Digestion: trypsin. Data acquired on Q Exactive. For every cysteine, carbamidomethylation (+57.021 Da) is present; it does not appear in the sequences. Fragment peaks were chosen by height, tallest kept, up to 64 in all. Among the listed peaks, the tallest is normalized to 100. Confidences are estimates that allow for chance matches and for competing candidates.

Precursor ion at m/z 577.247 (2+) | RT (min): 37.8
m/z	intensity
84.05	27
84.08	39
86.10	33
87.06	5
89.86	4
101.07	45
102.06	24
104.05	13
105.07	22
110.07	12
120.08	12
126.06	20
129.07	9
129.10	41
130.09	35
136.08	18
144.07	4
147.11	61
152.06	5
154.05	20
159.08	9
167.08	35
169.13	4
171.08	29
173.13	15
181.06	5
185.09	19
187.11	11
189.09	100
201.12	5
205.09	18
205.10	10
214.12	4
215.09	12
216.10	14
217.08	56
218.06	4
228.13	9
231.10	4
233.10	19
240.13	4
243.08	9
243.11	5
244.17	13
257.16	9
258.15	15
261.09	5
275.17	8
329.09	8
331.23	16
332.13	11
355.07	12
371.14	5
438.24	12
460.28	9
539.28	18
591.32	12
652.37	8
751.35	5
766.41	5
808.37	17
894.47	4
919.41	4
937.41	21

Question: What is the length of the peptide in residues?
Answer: Number of residues: 10.

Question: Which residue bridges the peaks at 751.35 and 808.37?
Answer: The residue mass of glycine (G) is 57.02, which matches the gap of 57.02.

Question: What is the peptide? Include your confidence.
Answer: SEEGCMEAIK
Conf.: 99%
Competing matches: none

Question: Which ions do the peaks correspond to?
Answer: y1 +K at 147.11 | y3 +AI at 331.23 | y4 +E at 460.28 | y5 +M at 591.32 | y6 +C at 751.35 | y7 +G at 808.37 | y8 +E at 937.41 | b2 +SE at 217.08 | y1-H2O at 129.10 | y1-NH3 at 130.09 | y8-H2O at 919.41 | a2 at 189.09 | int(MEA) at 332.13 | Imm-E-H2O at 84.05 | Imm-K-NH3 at 84.08 | Imm-L/I at 86.10 | Imm-E at 102.06 | Imm-M at 104.05

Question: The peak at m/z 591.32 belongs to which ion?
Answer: The identity of the m/z 591.32 peak is y5: the last 5 residues (MEAIK), charge 1+.

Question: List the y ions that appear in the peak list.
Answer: y1, y3, y4, y5, y6, y7 and y8.